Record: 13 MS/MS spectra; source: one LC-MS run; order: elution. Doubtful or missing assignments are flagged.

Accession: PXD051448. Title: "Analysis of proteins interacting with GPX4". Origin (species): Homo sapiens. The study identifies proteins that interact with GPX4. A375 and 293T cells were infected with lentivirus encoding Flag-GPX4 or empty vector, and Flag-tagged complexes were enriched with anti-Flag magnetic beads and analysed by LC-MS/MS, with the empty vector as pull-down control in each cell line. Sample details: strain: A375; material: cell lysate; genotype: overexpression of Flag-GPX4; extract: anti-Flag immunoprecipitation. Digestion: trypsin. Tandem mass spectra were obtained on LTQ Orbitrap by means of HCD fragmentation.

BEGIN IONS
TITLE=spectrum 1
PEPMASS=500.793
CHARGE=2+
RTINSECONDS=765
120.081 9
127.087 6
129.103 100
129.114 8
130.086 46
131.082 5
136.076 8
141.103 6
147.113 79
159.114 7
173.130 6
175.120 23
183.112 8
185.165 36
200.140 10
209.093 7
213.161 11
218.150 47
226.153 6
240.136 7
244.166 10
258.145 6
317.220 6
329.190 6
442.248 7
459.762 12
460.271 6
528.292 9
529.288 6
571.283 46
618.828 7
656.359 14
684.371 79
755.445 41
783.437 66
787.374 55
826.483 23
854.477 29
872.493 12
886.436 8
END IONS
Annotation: y1-H2O at 129.103, imm R at 129.114, y1-NH3 at 130.086, y1 at 147.113, LV-CO internal at 185.165, y2-H2O at 200.140, LV internal at 213.161, y2 at 218.150, y3 at 317.220, b3 at 442.248, b4 at 571.283, b5 at 684.371, a6 at 755.445, b6 at 783.437, a7 at 826.483, b7 at 854.477
Candidate: [Carbamidomethyl]-RVEELVAK (confidence 55%) or RVE[Carbamidomethyl]ELVAK (confidence 10%)
The fragments leave the site open.

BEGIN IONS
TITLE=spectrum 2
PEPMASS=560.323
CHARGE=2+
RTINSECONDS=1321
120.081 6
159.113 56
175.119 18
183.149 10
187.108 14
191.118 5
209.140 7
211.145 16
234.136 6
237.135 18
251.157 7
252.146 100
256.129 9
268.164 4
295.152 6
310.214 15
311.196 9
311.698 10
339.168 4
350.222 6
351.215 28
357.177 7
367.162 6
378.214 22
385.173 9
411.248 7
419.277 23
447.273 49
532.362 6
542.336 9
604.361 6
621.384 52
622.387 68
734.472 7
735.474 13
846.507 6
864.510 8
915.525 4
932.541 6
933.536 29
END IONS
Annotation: a2 at 159.113, b2 at 187.108, b3 at 256.129, y4++ at 311.698, a4 at 357.177, b4-H2O at 367.162, b4 at 385.173, y4 at 622.387, y5 at 735.474, y6-H2O at 846.507, y6 at 864.510, y7-H2O at 915.525, y7 at 933.536
Candidate: VSS[Dehydrated]EIRYRK (confidence 75%) or VSSE[Dehydrated]IRYRK (confidence 5%)
The fragments leave the site open.
Source protein: Protein Aster-A (GRAMD1A, Q96CP6)

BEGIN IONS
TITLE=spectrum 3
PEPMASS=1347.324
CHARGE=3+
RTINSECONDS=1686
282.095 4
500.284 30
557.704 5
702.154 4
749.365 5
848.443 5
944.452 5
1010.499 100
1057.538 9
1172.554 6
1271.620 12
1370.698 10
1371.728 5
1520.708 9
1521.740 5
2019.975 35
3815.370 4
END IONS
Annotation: b18++ at 1010.499, b24-H2O++ at 1370.698, b18 at 2019.975
Candidate: ETILKGLQSIFQEQGM[Oxidation]AESVHTWQDHGYLATYTNK (confidence 35%) or ITETGRQVTLAC[Carbamidomethyl]HQTWNHNNMFWYRQDLGHGLR (confidence 10%) or ETILKGLQSIFQEQGMAESVHTW[Oxidation]QDHGYLATYTNK (confidence 10%) or ETILKGLQSIFQEQGMAESVH[Oxidation]TWQDHGYLATYTNK (confidence 5%)

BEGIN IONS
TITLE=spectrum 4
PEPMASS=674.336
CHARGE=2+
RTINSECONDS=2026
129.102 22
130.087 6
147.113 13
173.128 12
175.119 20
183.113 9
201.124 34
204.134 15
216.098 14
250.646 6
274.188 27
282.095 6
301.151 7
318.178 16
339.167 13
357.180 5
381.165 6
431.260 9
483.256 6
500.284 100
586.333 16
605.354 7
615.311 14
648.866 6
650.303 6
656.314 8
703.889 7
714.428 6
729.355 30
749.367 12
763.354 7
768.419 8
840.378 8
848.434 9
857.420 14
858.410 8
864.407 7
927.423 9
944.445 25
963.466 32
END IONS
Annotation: y1 at 175.119, b3 at 301.151, b6 at 615.311, b9-NH3 at 927.423, b9 at 944.445
Candidate: KDGKEGAEEIDR selected as M+1 (confidence 55%) or RC[Carbamidomethyl]KHFELGGDK selected as M+1 (confidence 15%)
Different peptides fit this precursor.

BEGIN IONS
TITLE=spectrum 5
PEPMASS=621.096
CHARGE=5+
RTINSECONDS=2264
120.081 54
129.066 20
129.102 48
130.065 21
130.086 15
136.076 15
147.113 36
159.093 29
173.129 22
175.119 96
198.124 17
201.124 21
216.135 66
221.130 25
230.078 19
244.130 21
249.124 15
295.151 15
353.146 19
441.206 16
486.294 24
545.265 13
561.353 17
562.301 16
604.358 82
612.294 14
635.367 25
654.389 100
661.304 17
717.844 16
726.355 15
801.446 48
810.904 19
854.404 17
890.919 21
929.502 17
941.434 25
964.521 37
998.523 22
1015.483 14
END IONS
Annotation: imm F at 120.081, y1-H2O at 129.102, y1-NH3 at 130.086, y1 at 147.113, imm W at 159.093, y4-NH3++ at 249.124, y11+++ at 441.206, b4 at 545.265, b11++ at 661.304, y12++ at 717.844, y14++ at 810.904, b15++ at 890.919, y16++ at 941.434
Candidate: KETWQQGNTFTC[Carbamidomethyl]SVLHEGLHN[Ammonia-loss]HHTEK (confidence 30%)

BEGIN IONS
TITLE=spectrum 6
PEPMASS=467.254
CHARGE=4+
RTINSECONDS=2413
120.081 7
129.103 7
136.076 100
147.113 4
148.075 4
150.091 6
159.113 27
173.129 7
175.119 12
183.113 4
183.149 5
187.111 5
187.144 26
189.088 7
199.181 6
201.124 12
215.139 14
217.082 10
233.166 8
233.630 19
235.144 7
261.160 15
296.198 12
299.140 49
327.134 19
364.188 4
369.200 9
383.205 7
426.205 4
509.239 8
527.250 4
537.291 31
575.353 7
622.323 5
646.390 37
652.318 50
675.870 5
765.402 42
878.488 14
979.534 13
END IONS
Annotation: no ion series assigned
Candidate: not identified

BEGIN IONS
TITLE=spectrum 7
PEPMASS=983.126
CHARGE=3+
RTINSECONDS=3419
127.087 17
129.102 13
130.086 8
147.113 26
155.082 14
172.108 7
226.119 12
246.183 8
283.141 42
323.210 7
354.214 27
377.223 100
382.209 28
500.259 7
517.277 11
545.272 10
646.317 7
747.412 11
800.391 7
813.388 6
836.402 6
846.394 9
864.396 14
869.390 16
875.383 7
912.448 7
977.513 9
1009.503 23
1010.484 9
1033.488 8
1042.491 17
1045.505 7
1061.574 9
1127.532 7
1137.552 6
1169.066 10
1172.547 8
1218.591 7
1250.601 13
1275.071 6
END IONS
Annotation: a2 at 127.087, y1-H2O at 129.102, y1-NH3 at 130.086, y1 at 147.113, b2 at 155.082, PQ internal at 226.119, y2 at 246.183, b3 at 283.141, PPK internal at 323.210, a4 at 354.214, y3 at 377.223, b4 at 382.209, a5 at 517.277, b5 at 545.272, b6 at 646.317, b8-CH4SO at 800.391, a8 at 836.402, b8 at 864.396, y18-H2O++ at 1033.488, y18++ at 1042.491, y22-NH3++ at 1275.071
Candidate: GPQVYTM[Oxidation]APPKEEMTQSQVSITC[Trioxidation]MVK (confidence 30%)

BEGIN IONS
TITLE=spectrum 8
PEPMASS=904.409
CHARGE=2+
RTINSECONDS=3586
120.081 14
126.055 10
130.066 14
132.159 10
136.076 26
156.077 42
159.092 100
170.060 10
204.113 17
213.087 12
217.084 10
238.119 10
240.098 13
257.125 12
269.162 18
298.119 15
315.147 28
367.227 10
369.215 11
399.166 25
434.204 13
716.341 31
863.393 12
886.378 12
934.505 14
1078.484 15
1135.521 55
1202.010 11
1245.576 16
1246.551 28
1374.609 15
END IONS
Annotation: imm F at 120.081, y1 at 156.077, imm W at 159.092, b2-H2O at 213.087, QQ internal at 257.125, y2 at 269.162, WQ internal at 315.147, b3-H2O at 399.166, y6 at 716.341, y7 at 863.393, y9 at 1078.484, y10 at 1135.521, y11-H2O at 1245.576, y11-NH3 at 1246.551, y12-NH3 at 1374.609
Candidate: ETWQQGNTFTC[Carbamidomethyl]SVLH (confidence 90%)
Molecular formula: C78H114N22O26S

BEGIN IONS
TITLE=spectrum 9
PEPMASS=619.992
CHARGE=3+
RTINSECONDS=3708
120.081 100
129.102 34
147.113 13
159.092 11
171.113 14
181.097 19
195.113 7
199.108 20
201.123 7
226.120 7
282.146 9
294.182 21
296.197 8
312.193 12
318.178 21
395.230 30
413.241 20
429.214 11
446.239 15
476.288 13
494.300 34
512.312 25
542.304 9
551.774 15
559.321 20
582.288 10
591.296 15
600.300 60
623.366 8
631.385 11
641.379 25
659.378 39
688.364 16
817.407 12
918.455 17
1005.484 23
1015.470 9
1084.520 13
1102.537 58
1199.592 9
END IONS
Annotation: imm F at 120.081, y1-H2O at 129.102, y1 at 147.113, a2 at 171.113, b2-H2O at 181.097, PP internal at 195.113, b2 at 199.108, TV internal at 201.123, PPS internal at 282.146, b3-H2O at 294.182, b3 at 312.193, y3 at 318.178, b4-H2O at 395.230, b4 at 413.241, y4-NH3 at 429.214, y4 at 446.239, b5-H2O at 494.300, b5 at 512.312, y10++ at 551.774, y5 at 559.321, y11-H2O++ at 591.296, y11++ at 600.300, a6 at 631.385, b6 at 659.378, y6 at 688.364, y7 at 817.407, y8 at 918.455, y9 at 1005.484, y10-H2O at 1084.520, y10 at 1102.537, y11 at 1199.592
Candidate: PTLTVFPPSTEELQGNK (confidence 99%)
Molecular formula: C83H132N20O28

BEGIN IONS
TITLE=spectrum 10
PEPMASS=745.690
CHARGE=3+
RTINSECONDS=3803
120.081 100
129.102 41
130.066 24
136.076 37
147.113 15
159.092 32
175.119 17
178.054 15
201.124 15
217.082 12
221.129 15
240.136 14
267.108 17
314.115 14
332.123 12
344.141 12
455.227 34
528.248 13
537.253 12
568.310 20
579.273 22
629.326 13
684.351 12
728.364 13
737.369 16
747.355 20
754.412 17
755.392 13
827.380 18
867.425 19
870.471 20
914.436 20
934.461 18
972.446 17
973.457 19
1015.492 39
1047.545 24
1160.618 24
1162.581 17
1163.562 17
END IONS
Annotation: imm F at 120.081, imm W at 159.092, b2-H2O at 240.136, y4 at 455.227, b4-NH3 at 528.248, b9++ at 537.253, y5 at 568.310, y7 at 754.412, y8 at 914.436, b8 at 972.446, b8 M+1 at 973.457, y9 at 1015.492
Candidate: KETWQQGNTFTC[Carbamidomethyl]SVLHEGL (confidence 90%)
Molecular formula: C97H147N27O32S

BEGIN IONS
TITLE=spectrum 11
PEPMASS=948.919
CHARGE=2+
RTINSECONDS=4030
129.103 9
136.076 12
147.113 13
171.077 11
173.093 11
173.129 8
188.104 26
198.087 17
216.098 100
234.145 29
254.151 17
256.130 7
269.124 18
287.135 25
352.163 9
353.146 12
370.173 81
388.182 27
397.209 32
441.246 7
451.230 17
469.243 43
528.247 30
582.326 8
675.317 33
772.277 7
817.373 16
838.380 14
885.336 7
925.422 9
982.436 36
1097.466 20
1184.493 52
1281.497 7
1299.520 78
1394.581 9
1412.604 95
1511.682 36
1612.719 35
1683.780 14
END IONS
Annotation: y1-H2O at 129.103, imm Y at 136.076, y1 at 147.113, TA internal at 173.093, a2 at 188.104, b2-H2O at 198.087, b2 at 216.098, y2 at 234.145, AT[Dehydrated]V internal at 254.151, TAT[Dehydrated] internal at 256.130, b3-H2O at 269.124, b3 at 287.135, b4-H2O at 352.163, b4-NH3 at 353.146, b4 at 370.173, y3 at 397.209, a5 at 441.246, b5-H2O at 451.230, b5 at 469.243, b6 at 582.326
Candidate: NTAT[Dehydrated]VLDSDGSYFM[Oxidation]YSK (confidence 90%)
Molecular formula: C83H121N19O30S

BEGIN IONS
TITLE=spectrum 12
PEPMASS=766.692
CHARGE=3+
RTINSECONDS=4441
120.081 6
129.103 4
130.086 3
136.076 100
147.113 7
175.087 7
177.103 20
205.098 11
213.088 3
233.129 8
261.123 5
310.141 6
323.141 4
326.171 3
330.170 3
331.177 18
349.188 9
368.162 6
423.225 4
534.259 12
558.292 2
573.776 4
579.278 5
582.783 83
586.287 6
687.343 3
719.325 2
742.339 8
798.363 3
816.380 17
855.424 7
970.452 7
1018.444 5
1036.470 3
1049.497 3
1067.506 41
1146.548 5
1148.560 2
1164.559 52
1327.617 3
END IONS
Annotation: y1-H2O at 129.103, y1-NH3 at 130.086, imm Y at 136.076, y1 at 147.113, DP internal at 213.088, YKG internal at 349.188, y10++ at 534.259, y11-H2O++ at 573.776, y11++ at 582.783, b19++ at 970.452, y10-H2O at 1049.497, y10 at 1067.506, y11-H2O at 1146.548, y11 at 1164.559
Candidate: ATGNYLAAEENPSYKGDASDPK (confidence 60%)

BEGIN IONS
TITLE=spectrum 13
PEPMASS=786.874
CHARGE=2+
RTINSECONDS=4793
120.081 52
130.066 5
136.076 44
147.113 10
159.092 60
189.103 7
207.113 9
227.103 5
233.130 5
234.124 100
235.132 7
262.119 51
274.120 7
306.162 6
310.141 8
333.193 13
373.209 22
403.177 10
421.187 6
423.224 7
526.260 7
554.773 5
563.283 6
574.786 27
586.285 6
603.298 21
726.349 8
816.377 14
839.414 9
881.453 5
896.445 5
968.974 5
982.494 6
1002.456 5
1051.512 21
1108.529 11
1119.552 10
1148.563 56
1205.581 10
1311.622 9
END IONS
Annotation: no ion series assigned
Candidate: none found